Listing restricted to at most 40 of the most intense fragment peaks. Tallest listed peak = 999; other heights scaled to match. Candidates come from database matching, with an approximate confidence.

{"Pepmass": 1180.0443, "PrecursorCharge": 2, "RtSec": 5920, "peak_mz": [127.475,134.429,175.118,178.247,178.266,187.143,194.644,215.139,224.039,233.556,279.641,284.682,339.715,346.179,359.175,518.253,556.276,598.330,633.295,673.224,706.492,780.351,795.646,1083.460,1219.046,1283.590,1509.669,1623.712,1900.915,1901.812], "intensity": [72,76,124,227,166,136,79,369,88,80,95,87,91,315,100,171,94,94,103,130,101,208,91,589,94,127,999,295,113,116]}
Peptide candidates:
1) TIMINYNPETVSTDFDEVDR | very high
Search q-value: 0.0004; Precursor neutral mass: 2358.074 Da; Residues whose order the peaks leave open: T1-I2, I4-Y6, P8-V11, S12-D14, F15-D16, E17-D19
Matched peaks: 1509.67 (y13), 1083.46 (y9), 215.14 (b2), 346.18 (b3), 1623.71 (y14), 780.35 (y6), 518.25 (y4), 187.14 (a2), 175.12 (y1), 359.18 (internal MIN), 556.28 (b5-17)

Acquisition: Digestion was done with trypsin. Fragmentation mode: HCD.